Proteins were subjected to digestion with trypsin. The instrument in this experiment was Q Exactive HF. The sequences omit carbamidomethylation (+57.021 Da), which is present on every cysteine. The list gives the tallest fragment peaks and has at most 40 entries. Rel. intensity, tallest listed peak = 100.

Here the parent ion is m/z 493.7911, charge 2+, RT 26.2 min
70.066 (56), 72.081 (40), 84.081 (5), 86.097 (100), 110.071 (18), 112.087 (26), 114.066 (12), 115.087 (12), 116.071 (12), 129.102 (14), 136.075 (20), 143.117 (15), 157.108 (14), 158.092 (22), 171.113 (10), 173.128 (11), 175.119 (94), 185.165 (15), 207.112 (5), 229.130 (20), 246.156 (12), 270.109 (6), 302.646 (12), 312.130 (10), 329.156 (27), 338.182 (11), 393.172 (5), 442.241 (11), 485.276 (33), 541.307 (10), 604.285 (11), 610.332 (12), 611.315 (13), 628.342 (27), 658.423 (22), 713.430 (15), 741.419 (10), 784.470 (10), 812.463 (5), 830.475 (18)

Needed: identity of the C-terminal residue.
Arginine (R).

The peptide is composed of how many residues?
Residue count: 8.

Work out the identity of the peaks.
175.119,y1
658.423,y5
830.475,y7
329.156,b3
442.241,b4
812.463,b7
157.108,y1-H2O
158.092,y1-NH3
312.130,b3-NH3
784.470,a7
485.276,precursor-NH3²⁺
84.081,immonium K-NH3
86.097,immonium L/I
112.087,immonium R-NH3

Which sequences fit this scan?
* RGDLLEKR, 98%

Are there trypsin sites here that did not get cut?
2, on the C-terminal side of R1 and K7.

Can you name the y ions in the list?
y1, y5 and y7.